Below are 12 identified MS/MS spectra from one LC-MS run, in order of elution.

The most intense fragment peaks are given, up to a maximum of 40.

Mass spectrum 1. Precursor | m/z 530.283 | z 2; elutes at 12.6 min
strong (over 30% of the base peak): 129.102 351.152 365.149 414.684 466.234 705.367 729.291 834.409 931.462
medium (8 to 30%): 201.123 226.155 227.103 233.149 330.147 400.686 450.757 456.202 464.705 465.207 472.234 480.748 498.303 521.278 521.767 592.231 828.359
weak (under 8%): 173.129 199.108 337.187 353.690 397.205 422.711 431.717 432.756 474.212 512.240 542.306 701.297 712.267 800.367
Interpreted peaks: 931.462 y(8), 466.234 y(8)^2, 834.409 y(7), 705.367 y(6), 521.767 p-17^2, 521.278 p-18^2, 226.155 b(2), 542.306 y(5), 337.187 b(3)-18
Peptide: KPEYGRPNV
How sure: almost certain
Bonds covered: 4 of 8; Order not shown by the fragments: G5-V9

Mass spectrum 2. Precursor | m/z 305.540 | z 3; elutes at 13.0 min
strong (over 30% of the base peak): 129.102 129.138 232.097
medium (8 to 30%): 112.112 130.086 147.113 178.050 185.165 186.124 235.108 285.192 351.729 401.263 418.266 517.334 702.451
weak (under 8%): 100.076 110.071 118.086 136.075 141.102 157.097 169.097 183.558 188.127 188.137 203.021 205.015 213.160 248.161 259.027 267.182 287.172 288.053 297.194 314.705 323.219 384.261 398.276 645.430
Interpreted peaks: 129.102 y(1)-18, 351.729 y(7)^2, 517.334 y(5), 185.165 a(2), 702.451 y(7), 401.263 y(8)^2, 418.266 y(4), 147.113 y(1), 130.086 y(1)-17, 285.192 VGK internal, 323.219 y(6)^2, 645.430 y(6), 213.160 b(2), 287.172 y(3)-18, 384.261 VGKV internal, 248.161 y(2), 314.705 y(6)-17^2, 398.276 b(4)
Peptide: IVGKVIGTK
How sure: almost certain
Bonds covered: 7 of 8; Order not shown by the fragments: I6-G7

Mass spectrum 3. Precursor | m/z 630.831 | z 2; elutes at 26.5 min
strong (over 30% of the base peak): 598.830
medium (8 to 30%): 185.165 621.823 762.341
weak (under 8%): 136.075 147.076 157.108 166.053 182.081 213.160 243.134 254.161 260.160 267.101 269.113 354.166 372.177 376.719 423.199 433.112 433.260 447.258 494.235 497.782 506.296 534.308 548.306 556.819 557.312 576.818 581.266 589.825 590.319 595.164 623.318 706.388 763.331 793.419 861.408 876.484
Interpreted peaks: 598.830 p-64^2, 621.823 p-18^2, 548.306 b(9)^2, 166.053 y(1), 876.484 b(7)-17, 267.101 y(2), 447.258 b(7)^2, 497.782 b(8)^2, 254.161 b(2)
Peptide: RPRPSWITTM[+15.9949]
How sure: highly likely
Bonds covered: 4 of 9; Order not shown by the fragments: R1-P2, R3-I7

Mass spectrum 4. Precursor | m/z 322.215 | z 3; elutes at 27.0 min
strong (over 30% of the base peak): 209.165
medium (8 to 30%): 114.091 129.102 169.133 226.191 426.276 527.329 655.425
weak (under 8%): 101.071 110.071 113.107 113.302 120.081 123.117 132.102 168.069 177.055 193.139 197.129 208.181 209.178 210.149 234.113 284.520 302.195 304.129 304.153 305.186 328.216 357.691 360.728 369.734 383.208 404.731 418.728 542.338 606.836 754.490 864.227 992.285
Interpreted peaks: 114.091 y(1)-18, 527.329 y(5), 655.425 y(6), 426.276 y(8)^2, 754.490 y(7), 284.520 y(8)^3, 132.102 y(1), 328.216 y(6)^2
Peptide: LPVKPRAAL
How sure: highly likely
Bonds covered: 5 of 8; Order not shown by the fragments: P5-A8

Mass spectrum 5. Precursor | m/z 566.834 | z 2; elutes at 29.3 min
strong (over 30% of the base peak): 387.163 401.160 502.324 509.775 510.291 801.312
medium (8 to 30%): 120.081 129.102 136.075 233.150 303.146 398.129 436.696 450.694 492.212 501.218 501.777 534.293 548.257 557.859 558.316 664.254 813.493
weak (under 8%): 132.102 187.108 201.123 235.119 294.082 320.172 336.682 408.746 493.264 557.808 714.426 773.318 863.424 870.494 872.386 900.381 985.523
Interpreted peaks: 136.075 Y immonium, 813.493 y(7), 303.146 b(2)-17, 558.316 p-17^2, 132.102 y(1), 714.426 y(6), 320.172 b(2), 408.746 b(6)^2, 870.494 b(7)-17
Peptide: YRVLQRANL
How sure: highly likely
Bonds covered: 4 of 8; Order not shown by the fragments: Y1-R2, L4-R6, A7-N8

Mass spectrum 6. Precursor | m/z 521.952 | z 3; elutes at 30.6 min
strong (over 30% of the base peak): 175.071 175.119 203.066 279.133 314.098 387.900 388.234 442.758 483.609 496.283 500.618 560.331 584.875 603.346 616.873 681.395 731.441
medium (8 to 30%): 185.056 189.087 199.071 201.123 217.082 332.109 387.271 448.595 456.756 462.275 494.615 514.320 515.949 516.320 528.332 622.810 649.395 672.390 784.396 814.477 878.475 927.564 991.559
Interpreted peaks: 175.071 a(2), 603.346 y(5), 616.873 y(10)^2, 560.331 y(9)^2, 681.395 y(11)^2, 175.119 y(1), 314.098 b(3)-18, 203.066 b(2), 500.618 p-64^3, 731.441 y(6), 483.609 y(12)^3, 584.875 y(10)-64^2, 496.283 y(8)^2, 814.477 y(7)-64, 515.949 p-18^3, 672.390 y(11)-18^2, 387.271 y(3), 528.332 y(9)-64^2, 332.109 b(3), 217.082 SE internal, 878.475 y(7), 185.056 b(2)-18, 649.395 y(11)-64^2, 991.559 y(8), 199.071 SE-18 internal, 189.087 SE-28 internal, 927.564 y(8)-64
Peptide: DSEIKIM[+15.9949]KSEVLR
How sure: almost certain
Bonds covered: 10 of 12; Order not shown by the fragments: S9-E10, V11-L12

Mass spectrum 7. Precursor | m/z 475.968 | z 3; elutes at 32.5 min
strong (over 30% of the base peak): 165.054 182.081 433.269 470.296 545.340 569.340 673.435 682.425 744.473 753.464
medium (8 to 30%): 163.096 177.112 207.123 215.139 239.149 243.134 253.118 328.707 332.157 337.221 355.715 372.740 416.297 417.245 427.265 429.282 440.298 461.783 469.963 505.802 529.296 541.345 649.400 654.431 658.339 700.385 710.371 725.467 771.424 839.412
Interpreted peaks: 569.340 b(5), 545.340 y(4), 682.425 b(6), 673.435 y(5), 753.464 b(7), 744.473 y(6), 470.296 p-17^3, 416.297 y(3), 337.221 y(5)^2, 215.139 EL-28 internal, 372.740 y(6)^2, 429.282 y(7)^2, 725.467 a(7), 469.963 p-18^3, 541.345 a(5), 505.802 b(9)^2, 243.134 EL internal, 440.298 b(4), 654.431 a(6), 328.707 y(5)-17^2
Peptide: RLIGELAKEIRK
How sure: almost certain
Bonds covered: 6 of 11; Order not shown by the fragments: R1-G4, I10-K12

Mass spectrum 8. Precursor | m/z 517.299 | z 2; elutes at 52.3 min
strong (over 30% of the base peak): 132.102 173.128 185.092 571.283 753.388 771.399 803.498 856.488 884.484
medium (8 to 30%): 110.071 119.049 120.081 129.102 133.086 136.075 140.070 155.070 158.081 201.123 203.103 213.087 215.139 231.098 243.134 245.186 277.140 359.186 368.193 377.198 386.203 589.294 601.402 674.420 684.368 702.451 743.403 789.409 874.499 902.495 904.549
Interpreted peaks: 132.102 y(1), 803.498 y(7), 771.399 b(7)-18, 884.484 b(8)-18, 173.128 IS-28 internal, 571.283 b(5)-18, 789.409 b(7), 702.451 y(6), 245.186 y(2), 203.103 a(2), 201.123 IS internal, 902.495 b(8), 386.203 b(7)-18^2, 213.087 b(2)-18, 684.368 b(6)-18, 874.499 a(8), 231.098 b(2), 601.402 y(5), 589.294 b(5), 904.549 y(8)
Peptide: ETTTRISLL
How sure: almost certain
Bonds covered: 7 of 8; Order not shown by the fragments: I6-S7

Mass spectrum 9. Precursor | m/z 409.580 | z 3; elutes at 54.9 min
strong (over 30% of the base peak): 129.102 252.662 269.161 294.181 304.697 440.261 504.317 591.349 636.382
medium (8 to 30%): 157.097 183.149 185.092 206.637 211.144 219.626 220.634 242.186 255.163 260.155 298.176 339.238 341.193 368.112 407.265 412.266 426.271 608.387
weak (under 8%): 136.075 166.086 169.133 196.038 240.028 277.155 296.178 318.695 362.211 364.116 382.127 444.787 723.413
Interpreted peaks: 440.261 b(4), 269.161 b(5)^2, 636.382 b(6), 591.349 y(5), 608.387 a(6), 260.155 b(5)-18^2, 341.193 b(3), 157.097 a(2), 412.266 a(4), 185.092 b(2), 220.634 b(4)^2, 318.695 b(6)^2
Peptide: SPRVPVIFVVN
How sure: almost certain
Bonds covered: 5 of 10; Order not shown by the fragments: S1-P2, I7-N11

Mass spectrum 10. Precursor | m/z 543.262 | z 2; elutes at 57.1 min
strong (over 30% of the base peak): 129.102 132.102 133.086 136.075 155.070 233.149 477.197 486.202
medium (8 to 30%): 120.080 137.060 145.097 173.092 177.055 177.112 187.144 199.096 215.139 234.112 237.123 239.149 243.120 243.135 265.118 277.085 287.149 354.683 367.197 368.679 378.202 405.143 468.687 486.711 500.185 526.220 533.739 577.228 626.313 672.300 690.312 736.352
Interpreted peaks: 136.075 Y immonium, 233.149 y(2), 132.102 y(1), 145.097 a(2), 690.312 b(6), 577.228 b(5), 405.143 M[+15.9949]EQ internal, 215.139 y(2)-18, 173.092 b(2), 378.202 y(3)-18, 672.300 b(6)-18, 626.313 b(6)-64
Peptide: TAM[+15.9949]EQLYTL
How sure: almost certain
Bonds covered: 5 of 8; Order not shown by the fragments: T1-A2, M3-Q5

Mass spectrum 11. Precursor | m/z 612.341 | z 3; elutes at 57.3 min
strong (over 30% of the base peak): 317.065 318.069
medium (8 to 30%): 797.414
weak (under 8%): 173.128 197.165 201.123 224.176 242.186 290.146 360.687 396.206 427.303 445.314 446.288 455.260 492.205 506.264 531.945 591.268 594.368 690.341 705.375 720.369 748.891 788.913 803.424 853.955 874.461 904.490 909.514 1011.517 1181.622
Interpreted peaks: 797.414 y(15)^2, 874.461 y(8), 690.341 y(6), 531.945 y(15)^3, 803.424 y(7), 242.186 b(2), 1011.517 y(9), 748.891 y(14)^2, 853.955 y(16)^2, 591.268 y(5), 1181.622 y(11), 224.176 b(2)-18, 506.264 y(9)^2, 290.146 y(2), 705.375 y(13)^2, 492.205 y(4)
Peptide: KLPSVEGLHAIVVSDRD
How sure: almost certain
Bonds covered: 12 of 16; Order not shown by the fragments: V5-E6, G7-L8, S14-D15, R16-D17

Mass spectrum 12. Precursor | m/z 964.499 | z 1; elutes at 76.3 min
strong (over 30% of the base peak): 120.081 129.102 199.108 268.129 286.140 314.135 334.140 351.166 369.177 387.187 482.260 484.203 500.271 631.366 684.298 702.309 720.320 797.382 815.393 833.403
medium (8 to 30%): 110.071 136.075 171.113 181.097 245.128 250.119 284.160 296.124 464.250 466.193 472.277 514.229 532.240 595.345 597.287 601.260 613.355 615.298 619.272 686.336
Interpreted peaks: 631.366 y(6), 720.320 b(7), 702.309 b(7)-18, 334.140 b(3), 815.393 b(8)-18, 268.129 PTS-18 internal, 833.403 b(8), 500.271 PTSTL internal, 387.187 PTST internal, 120.081 F immonium, 314.135 DPT internal, 286.140 PTS internal, 532.240 b(5), 619.272 b(6), 601.260 b(6)-18, 296.124 DPT-18 internal, 514.229 b(5)-18, 613.355 y(6)-18
Peptide: AFDPTSTLL
How sure: almost certain
Bonds covered: 5 of 8; Order not shown by the fragments: A1-D3, P4-T5

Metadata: Source species: Homo sapiens. Sample details: strain: LP-1; material: cell line MHC class I immunopeptides; extract: 35% acetonitrile C18 elution. Undigested sample; no protease applied. Measured on Q Exactive (HCD).